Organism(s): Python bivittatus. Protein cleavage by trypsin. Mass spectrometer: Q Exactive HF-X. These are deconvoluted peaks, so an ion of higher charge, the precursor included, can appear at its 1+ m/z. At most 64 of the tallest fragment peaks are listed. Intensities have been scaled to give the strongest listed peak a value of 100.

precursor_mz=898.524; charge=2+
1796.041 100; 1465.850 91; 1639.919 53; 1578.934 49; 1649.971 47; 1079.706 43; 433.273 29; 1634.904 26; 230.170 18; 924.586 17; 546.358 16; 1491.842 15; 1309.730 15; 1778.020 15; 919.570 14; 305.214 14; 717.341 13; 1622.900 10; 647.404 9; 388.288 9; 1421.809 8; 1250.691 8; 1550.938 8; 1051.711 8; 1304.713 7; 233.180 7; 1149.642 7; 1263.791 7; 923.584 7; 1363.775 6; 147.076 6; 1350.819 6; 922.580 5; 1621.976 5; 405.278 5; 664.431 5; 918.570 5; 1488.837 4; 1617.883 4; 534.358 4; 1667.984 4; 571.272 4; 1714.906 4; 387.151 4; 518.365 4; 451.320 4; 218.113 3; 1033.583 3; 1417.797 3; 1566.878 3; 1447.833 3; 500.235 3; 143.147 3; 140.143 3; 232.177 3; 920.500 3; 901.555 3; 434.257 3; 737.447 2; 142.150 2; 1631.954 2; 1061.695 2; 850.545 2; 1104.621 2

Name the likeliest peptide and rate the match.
{"(+304.21)-QITK(+304.21)PSSN(+0.98)LAQ": 0.99}

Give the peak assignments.
147.076 = y1, 218.113 = y2, 305.214 = intact tag, 387.151 = int PSSN(+0.98), 405.278 = a1, 433.273 = b1, 500.235 = int PSSN(+0.98)L, 518.365 = a2, 534.358 = int TK(+304.21), 546.358 = b2, 571.272 = int PSSN(+0.98)LA, 647.404 = b3, 717.341 = y7, 1051.711 = a4, 1061.695 = b4-H2O, 1079.706 = b4, 1149.642 = y8, 1250.691 = y9, 1263.791 = b6, 1350.819 = b7, 1363.775 = y10, 1447.833 = b8-H2O, 1465.850 = b8, 1550.938 = a9, 1578.934 = b9, 1621.976 = a10, 1631.954 = b10-H2O, 1649.971 = b10, 1796.041 = p

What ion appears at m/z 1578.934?
The annotation at m/z 1578.934 is b9, which stands for the first 9 residues (QITKPSSNL), charge 1+.

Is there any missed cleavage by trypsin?
No missed sites.

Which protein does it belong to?
Isocitrate dehydrogenase [NAD] subunit, mitochondrial (IDH3G, A0A9F2KTH4), residues 378 to 388.